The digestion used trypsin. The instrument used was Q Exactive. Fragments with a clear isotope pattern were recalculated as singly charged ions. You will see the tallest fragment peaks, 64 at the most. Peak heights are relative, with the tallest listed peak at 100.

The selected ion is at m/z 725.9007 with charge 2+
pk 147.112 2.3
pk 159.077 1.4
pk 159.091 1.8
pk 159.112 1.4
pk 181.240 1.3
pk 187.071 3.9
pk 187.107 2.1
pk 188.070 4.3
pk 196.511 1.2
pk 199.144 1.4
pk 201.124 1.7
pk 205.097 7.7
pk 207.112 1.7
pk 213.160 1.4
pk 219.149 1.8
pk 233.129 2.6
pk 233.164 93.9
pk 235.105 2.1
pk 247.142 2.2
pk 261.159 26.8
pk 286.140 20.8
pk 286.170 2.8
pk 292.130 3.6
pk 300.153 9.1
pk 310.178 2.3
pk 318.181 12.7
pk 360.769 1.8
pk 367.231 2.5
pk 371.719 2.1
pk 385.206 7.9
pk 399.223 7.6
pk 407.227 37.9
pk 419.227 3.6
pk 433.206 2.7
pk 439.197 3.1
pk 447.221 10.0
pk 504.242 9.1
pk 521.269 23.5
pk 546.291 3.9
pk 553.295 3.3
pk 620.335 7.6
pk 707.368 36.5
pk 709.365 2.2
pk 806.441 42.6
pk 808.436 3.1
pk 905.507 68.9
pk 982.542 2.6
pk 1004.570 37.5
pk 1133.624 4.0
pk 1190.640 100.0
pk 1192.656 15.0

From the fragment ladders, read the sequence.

The precursor appears at m/z 725.9007 with charge 2+; its neutral mass is 1449.787 Da.

y ions, from the C-terminus, starting at water plus a proton (19.018):
y1 147.112: +128.094 = K
y2 310.178: +163.066 = Y
y3 407.227: +97.049 = P
y4 521.269: +114.042 = N
y5 620.335: +99.066 = V
y6 707.368: +87.033 = S
y7 806.441: +99.073 = V
y8 905.507: +99.066 = V
y9 1004.570: +99.063 = V
y10 1133.624: +129.054 = E
y11 1190.640: +57.016 = G
Remainder from the last y ion to MH+: 260.15 = a gap, perhaps F + L/I

The b-ion series, read from the N-terminus, with a start of 1.007 (one proton):
b2 261.159: +260.152 = a gap, perhaps F + L/I
b3 318.181: +57.022 = G
b4 447.221: +129.040 = E
b5 546.291: +99.070 = V

Together the steps give [260.152]GEVVVSVNPYK, with each open stretch written as its mass.

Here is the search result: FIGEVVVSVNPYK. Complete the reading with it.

- FI: calculated 260.152, observed 260.152
Calculated mass 1449.787 Da; observed 1449.787 Da.

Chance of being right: 99%
Marked peaks: {"147.112": "y1", "310.178": "y2", "407.227": "y3", "521.269": "y4", "620.335": "y5", "707.368": "y6", "806.441": "y7", "905.507": "y8", "1004.570": "y9", "1133.624": "y10", "1190.640": "y11", "261.159": "b2", "318.181": "b3", "447.221": "b4", "546.291": "b5", "504.242": "y4-NH3", "233.164": "a2", "419.227": "a4", "159.077": "int GE-CO", "159.112": "int VS-CO", "187.071": "int GE", "187.107": "int VS", "199.144": "int VV", "286.140": "int GEV", "300.153": "int IGE", "385.206": "int GEVV", "399.223": "int IGEV"}